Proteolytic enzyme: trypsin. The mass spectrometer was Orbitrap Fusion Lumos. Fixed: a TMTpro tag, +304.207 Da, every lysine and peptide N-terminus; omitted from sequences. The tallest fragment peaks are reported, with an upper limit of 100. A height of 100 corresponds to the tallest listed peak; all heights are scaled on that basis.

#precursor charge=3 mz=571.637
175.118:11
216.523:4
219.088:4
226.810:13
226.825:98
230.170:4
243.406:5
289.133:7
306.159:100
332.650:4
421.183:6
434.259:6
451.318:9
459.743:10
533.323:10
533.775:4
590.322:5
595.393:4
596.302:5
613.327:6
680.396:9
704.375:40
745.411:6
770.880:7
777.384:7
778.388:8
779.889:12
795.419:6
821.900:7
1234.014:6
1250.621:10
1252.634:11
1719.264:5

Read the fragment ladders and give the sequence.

At charge 3+, a precursor m/z of 571.637 gives a neutral mass of 1711.889 Da.

y ions read from the C-terminal end; the starting point is water plus a proton (19.018):
y1 175.118: +156.100 = R
y2 306.159: +131.041 = M
y3 421.183: +115.024 = D
Step from the final y ion to the whole peptide (MH+): 1291.71 = a gap that this step does not resolve

b fragments, read from the N-terminus, starting with one proton (1.007):
b1 434.259: +433.252 = E with the terminal +304.21
b2 533.323: +99.064 = V
b3 680.396: +147.073 = F
b4 795.419: +115.023 = D

Joining the ladders at b 795.419 and y 421.183: 497.30 = a gap that this step does not resolve

That gives EVFD{497.30}DMR; these steps do not settle the rest.

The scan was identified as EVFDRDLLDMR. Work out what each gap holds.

- RDLL: calculated 497.296, observed 497.30
The whole peptide comes to 1711.889 Da, against 1711.889 measured.

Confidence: 99%
Marked peaks: y_1 175.118; y_2-NH3 289.133; y_2 306.159; y_3 421.183; b_1 434.259; y_7^2 459.743; b_2 533.323; b_6^2 533.775; b_7^2 590.322; b_3 680.396; b_9^2 704.375; b_4 795.419